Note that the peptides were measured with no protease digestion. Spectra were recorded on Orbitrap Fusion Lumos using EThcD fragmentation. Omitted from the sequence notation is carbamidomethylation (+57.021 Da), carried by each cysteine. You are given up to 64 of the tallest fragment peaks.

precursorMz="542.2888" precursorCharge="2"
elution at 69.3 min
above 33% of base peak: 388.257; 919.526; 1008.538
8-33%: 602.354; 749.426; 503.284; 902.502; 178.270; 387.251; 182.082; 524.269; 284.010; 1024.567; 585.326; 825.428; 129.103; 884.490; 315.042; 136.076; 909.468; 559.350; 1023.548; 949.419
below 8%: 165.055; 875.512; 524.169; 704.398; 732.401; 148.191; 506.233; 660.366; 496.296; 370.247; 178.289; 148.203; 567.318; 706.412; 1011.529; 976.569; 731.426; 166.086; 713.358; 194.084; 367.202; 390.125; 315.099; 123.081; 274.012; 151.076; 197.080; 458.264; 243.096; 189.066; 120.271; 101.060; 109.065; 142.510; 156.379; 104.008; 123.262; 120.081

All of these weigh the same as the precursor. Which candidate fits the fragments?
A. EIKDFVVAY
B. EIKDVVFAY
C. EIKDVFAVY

C
Number of matched b, y, c and z ions: 9 for A, 9 for B and 11 for C.

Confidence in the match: 99%
Fragment ions: 120.081 -> immonium F; 136.076 -> immonium Y; 182.082 -> y1; 387.251 -> c3-H; 388.257 -> c3; 503.284 -> c4; 567.318 -> b5-H2O; 585.326 -> b5; 602.354 -> c5; 704.398 -> a6; 713.358 -> y6; 732.401 -> b6; 749.426 -> c6; 825.428 -> z7; 884.490 -> b8-H2O; 902.502 -> b8; 919.526 -> c8